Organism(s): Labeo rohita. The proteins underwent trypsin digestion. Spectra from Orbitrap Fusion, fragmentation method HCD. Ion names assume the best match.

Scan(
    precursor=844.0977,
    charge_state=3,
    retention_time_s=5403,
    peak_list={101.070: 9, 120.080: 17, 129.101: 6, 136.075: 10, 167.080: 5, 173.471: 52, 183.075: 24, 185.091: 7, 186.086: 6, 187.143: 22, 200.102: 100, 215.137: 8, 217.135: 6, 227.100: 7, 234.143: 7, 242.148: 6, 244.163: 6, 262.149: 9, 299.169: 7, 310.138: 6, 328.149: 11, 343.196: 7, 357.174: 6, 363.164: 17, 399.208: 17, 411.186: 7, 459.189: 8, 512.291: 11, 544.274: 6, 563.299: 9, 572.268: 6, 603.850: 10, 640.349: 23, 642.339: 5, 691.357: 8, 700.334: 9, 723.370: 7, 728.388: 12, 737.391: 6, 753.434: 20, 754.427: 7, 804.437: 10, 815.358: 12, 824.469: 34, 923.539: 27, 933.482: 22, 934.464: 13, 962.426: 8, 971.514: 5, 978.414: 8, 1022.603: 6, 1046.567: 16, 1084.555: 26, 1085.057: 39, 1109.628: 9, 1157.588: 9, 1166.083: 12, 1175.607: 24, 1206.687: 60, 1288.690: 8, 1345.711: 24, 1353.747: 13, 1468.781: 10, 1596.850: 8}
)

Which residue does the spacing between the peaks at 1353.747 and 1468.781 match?
It works out to 115.034, which fits aspartate (D) (residue mass 115.027).

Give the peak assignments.
imm Q (101.070); imm F (120.080); imm Y (136.075); PS-H2O internal (167.080); b2-NH3 (183.075); PS internal (185.091); b2 (200.102); PE internal (227.100); LQ internal (242.148); y2 (262.149); PET-H2O internal (310.138); PET internal (328.149); LQD internal (357.174); b3 (363.164); y3 (399.208); PETM internal (459.189); y4 (512.291); PETML internal (572.268); y11++ (603.850); y5 (640.349); PETMLQ internal (700.334); y19+++ (723.370); y6 (753.434); y7 (824.469); y8 (923.539); y17++ (971.514); y9 (1022.603); y19++ (1084.555); y19++ isotope (1085.057); y10 (1109.628); y20++ (1166.083); y11 (1206.687); y12 (1353.747); y13 (1468.781); y14 (1596.850)

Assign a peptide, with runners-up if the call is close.
AQYPETMLQDFPSVVAIQIHSR (high, 99%)